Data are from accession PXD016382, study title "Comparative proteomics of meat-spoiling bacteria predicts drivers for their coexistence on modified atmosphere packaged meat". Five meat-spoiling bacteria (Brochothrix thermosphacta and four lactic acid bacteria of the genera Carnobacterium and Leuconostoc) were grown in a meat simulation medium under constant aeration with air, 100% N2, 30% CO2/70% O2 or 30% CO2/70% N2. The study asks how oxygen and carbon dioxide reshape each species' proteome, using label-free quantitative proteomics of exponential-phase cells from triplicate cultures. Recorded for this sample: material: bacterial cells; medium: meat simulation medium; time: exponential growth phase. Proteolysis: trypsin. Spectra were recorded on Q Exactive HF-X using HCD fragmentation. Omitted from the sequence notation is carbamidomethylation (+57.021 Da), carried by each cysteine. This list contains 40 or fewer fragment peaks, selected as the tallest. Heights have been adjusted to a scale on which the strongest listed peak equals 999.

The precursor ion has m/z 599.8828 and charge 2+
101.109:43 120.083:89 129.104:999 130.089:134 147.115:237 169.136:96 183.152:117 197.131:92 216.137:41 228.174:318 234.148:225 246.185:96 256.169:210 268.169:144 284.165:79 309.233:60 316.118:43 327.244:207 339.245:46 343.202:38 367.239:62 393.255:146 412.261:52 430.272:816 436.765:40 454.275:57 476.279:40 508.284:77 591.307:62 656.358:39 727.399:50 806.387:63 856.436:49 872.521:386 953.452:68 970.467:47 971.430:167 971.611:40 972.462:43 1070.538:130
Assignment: VKVPVTVLTDK
How sure: very likely
Other candidates: n/a
Elemental formula: C55H99N13O16 | Calculated monoisotopic mass: 1197.7333 Da | Mass error: +14.8 ppm | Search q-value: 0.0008
Peak identities:
101.109 43 K immonium
120.083 89 ?
129.104 999 y_1-H2O
130.089 134 y_1-NH3
147.115 237 y_1
169.136 96 ?
183.152 117 ?
197.131 92 ?
216.137 41 ?
228.174 318 b_2
234.148 225 ?
246.185 96 ?
256.169 210 ?
268.169 144 ?
284.165 79 ?
309.233 60 b_3-H2O
316.118 43 ?
327.244 207 b_3
339.245 46 ?
343.202 38 ?
367.239 62 ?
393.255 146 ?
412.261 52 ?
430.272 816 ?
436.765 40 y_8++
454.275 57 ?
476.279 40 y_4
508.284 77 ?
591.307 62 ?
656.358 39 ?
727.399 50 ?
806.387 63 ?
856.436 49 ?
872.521 386 y_8
953.452 68 ?
970.467 47 ?
971.430 167 ?
971.611 40 ?
972.462 43 ?
1070.538 130 ?